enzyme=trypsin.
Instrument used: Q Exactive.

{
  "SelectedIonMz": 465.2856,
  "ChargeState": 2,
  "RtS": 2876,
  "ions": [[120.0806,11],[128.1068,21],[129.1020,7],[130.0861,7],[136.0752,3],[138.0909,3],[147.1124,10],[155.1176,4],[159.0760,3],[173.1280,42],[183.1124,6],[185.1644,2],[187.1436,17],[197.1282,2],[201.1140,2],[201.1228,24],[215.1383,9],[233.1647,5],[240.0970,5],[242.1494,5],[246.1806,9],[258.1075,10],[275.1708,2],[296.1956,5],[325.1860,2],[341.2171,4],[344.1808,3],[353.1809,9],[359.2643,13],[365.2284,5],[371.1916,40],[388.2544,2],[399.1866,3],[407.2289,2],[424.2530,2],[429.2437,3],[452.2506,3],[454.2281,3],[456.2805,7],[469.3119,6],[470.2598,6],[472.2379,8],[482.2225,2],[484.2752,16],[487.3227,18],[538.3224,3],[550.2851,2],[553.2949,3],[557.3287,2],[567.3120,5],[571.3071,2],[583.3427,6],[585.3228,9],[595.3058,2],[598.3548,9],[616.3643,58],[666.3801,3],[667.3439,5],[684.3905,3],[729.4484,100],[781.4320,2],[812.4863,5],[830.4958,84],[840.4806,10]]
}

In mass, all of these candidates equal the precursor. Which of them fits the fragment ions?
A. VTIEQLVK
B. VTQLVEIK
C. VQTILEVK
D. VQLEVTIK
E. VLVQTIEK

It is A, VTIEQLVK. Matched b and y ion counts: 11 for A, 5 for B, 4 for C, 4 for D and 2 for E.

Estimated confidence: 99%
Fragment matches:
129.1020: y1-H2O
130.0861: y1-NH3
147.1124: y1
173.1280: a2
183.1124: b2-H2O
187.1436: internal TI-CO
197.1282: internal TI-H2O
201.1228: b2
215.1383: internal TI
240.0970: internal EQ-H2O
242.1494: internal QL
246.1806: y2
258.1075: internal EQ
296.1956: b3-H2O
341.2171: internal QLV
344.1808: internal TIE
353.1809: internal IEQ-H2O
359.2643: y3
365.2284: y6 2+
371.1916: internal IEQ
456.2805: p-H2O 2+
469.3119: y4-H2O
470.2598: internal EQLV
472.2379: internal TIEQ
484.2752: internal IEQL
487.3227: y4
553.2949: b5-H2O
571.3071: b5
598.3548: y5-H2O
616.3643: y5
666.3801: b6-H2O
684.3905: b6
729.4484: y6
812.4863: y7-H2O
830.4958: y7